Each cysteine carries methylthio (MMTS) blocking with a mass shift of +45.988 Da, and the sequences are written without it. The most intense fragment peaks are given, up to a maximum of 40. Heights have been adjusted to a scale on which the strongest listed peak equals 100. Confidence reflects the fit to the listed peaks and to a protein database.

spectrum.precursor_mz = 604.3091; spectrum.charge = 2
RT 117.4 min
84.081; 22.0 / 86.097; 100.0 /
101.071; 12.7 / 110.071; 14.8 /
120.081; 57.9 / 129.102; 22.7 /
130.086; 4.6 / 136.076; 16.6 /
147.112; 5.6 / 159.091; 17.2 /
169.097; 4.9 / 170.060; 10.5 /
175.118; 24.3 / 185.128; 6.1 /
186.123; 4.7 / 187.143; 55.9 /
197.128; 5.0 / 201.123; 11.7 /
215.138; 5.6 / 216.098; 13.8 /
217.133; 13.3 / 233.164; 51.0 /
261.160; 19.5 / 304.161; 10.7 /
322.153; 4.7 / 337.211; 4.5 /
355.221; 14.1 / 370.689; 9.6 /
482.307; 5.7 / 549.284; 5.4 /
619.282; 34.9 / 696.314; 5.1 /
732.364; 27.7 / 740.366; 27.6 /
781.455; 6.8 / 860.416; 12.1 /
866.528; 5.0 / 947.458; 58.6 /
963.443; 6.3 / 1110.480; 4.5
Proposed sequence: LFSQIWEER - 0.99
Molecular formula: C56H82N14O16
Precursor error: +0.3 ppm
Intensity explained: 59%
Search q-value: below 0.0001
Source protein: Nucleoporin NUP157 (NUP157, P40064)
Observed mass: 1206.604 Da
Ion assignments: [(86.097, "imm(L/I)"), (101.071, "imm(Q)"), (120.081, "imm(F)"), (159.091, "imm(W)"), (175.118, "y1"), (216.098, "SQ internal"), (233.164, "a2"), (261.160, "b2"), (304.161, "y2"), (619.282, "y4"), (732.364, "y5"), (860.416, "y6"), (947.458, "y7")]

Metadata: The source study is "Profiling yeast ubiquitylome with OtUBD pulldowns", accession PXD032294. The analysed material came from Saccharomyces cerevisiae. Sample details: material: whole cell lysate, affinity pulldown eluate; medium: YPD; time: mid-exponential phase. The proteins underwent trypsin digestion. The measurements were made on Q Exactive.